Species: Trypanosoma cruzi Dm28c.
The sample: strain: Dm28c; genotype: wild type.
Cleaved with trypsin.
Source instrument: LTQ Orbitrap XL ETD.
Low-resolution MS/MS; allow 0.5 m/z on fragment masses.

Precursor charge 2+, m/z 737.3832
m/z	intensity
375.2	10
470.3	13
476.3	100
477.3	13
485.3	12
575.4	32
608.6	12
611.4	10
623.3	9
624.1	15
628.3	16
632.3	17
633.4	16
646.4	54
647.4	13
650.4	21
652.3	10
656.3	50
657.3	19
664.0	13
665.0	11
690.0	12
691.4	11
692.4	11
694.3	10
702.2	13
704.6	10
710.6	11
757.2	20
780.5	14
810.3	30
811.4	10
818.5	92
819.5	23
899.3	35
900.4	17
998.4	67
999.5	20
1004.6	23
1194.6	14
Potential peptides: {"[Formyl]-LVDNWTAAVTLDK": 0.90}
PTMs: formylation on the N-terminus; Error: +0.5 ppm; Bonds covered: 7 of 12; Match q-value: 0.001; Residues whose order the peaks leave open: L1-N4, L11-K13
Ion assignments: 375.2: y3+; 476.3: y4+; 575.4: y5+; 646.4: y6+; 818.5: y8+; 1004.6: y9+; 470.3: b4+; 656.3: b5+; 757.2: b6+; 899.3: b8+; 998.4: b9+; 1194.6: b11-H2O+; 628.3: a5+; 477.3: y4+ isotope; 647.4: y6+ isotope; 657.3: b5+ isotope; 819.5: y8+ isotope; 900.4: b8+ isotope; 999.5: b9+ isotope